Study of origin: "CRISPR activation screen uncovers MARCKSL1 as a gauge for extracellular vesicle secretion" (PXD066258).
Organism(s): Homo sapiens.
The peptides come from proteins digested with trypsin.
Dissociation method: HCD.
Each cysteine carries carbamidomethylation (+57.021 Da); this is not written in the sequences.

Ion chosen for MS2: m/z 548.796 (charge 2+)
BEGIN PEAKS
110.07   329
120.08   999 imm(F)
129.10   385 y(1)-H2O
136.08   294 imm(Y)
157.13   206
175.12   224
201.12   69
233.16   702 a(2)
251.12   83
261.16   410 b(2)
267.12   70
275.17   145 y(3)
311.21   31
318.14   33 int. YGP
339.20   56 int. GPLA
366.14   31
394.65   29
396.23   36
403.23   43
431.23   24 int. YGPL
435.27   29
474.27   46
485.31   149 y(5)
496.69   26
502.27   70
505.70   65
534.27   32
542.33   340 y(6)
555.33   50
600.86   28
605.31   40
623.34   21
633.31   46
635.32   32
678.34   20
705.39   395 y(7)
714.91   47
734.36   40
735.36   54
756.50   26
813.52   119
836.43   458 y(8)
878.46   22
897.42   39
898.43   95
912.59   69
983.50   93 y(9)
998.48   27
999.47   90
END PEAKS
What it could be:
1. LFMYGPLAGK - 0.99
Modifications: none
Calculated monoisotopic mass: 1095.5787 Da
Backbone bonds with an ion: 6 of 9
Measured neutral mass: 1095.577 Da